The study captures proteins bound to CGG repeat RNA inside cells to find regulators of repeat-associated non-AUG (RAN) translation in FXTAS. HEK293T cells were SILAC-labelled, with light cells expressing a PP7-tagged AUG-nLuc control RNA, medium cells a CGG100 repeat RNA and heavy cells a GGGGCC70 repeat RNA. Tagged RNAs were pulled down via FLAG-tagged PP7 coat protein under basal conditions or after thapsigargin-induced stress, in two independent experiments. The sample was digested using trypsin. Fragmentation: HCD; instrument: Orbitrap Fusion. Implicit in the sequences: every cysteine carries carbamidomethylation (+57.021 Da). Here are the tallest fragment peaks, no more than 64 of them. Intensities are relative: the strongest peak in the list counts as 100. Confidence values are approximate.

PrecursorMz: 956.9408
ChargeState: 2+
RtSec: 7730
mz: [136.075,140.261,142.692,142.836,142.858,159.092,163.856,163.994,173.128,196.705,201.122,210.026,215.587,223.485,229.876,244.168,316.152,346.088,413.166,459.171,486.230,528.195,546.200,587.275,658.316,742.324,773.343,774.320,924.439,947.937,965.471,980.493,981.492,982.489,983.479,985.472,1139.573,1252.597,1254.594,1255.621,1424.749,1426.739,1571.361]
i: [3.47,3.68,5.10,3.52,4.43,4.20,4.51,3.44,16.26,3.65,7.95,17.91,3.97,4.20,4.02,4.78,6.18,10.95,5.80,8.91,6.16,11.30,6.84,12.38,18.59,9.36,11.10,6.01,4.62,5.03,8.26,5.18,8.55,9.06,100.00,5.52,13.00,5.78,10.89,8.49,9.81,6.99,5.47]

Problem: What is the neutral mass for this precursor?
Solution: 1911.867 Da, the result of (m/z minus 1.00728) times 2.

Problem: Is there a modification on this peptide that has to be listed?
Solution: Yes, the peptide has a heavy SILAC label on K18.

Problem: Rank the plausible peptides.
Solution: SLDDDLDGVPLDATEDSK[+8.0142] (almost certain)

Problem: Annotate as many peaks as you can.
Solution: a2 = 173.13; b2 = 201.12; b3 = 316.15; int(DDD) = 346.09; b4-H2O = 413.17; int(LDDD) = 459.17; y4 = 486.23; b5-H2O = 528.20; b5 = 546.20; y5 = 587.28; y6 = 658.32; y7 = 773.34; b7 = 774.32; precursor-H2O 2+ = 947.94; y9-H2O = 965.47; y9 = 983.48; y11 = 1139.57; y12 = 1254.59

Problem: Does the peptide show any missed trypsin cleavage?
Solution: Missed cleavages: none.

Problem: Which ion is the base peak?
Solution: Identity of m/z 983.479: y9 - the last 9 residues (PLDATEDSK), charge 1+.

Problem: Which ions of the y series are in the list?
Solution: y4, y5, y6, y7, y9, y11 and y12.

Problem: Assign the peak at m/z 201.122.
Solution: The m/z 201.122 peak is b2, meaning the first 2 residues (SL), charge 1+.